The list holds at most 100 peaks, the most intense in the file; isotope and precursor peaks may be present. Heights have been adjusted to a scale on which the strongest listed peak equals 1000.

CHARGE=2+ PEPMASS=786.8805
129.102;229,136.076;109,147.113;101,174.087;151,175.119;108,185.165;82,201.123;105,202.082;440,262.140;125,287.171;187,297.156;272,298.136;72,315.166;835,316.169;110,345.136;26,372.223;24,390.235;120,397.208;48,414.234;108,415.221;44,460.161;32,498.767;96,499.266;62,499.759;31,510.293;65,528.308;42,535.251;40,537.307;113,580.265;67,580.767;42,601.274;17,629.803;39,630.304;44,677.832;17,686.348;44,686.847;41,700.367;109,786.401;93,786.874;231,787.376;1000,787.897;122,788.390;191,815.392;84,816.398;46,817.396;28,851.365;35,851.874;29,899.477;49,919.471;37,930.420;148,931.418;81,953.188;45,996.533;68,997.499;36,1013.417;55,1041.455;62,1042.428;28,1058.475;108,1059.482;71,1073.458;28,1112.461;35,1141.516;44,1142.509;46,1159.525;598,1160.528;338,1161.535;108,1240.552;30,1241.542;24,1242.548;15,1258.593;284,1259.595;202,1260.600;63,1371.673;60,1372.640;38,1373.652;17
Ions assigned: 147.113 y1 +K; 262.140 y2 +D; 390.235 y3 +K; 537.307 y4 +F; 700.367 y5 +Y; 815.392 y6 +D; 930.420 y7 +D; 1058.475 y8 +Q; 1159.525 y9 +T; 580.265 y9++; 1258.593 y10 +V; 629.803 y10++; 1371.673 y11 +L; 686.348 y11++; 202.082 b2 +NS; 315.166 b3 +L; 414.234 b4 +V; 129.102 y1-H2O; 372.223 y3-H2O; 1041.455 y8-NH3; 1141.516 y9-H2O; 1142.509 y9-NH3; 677.832 y11-NH3++; 297.156 b3-H2O; 298.136 b3-NH3; 397.208 b4-NH3; 174.087 a2; 287.171 a3; 201.123 internal SL; 136.076 imm Y; 316.169 b3 M+1; 580.767 y9++ M+1; 630.304 y10++ M+1; 686.847 y11++ M+1; 816.398 y6 M+1; 817.396 y6 M+2; 931.418 y7 M+1; 1059.482 y8 M+1; 1160.528 y9 M+1; 1161.535 y9 M+2; 1259.595 y10 M+1; 1260.600 y10 M+2
Call: NSLVTQDDYFKDK
Reliability: 0.99
Alternative assignments: none
Modifications: none | Molecular formula: C69H105N17O25 | Calculated mass: 1571.7468 Da | Mass error: -0.2 ppm | Backbone bonds with an ion: 11 of 12 | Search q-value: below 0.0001

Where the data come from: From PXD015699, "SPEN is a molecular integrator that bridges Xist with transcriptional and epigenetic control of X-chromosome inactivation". The sample derives from Mus musculus. Enzyme: trypsin. The instrument in this experiment was Q Exactive HF-X; ions were fragmented by HCD.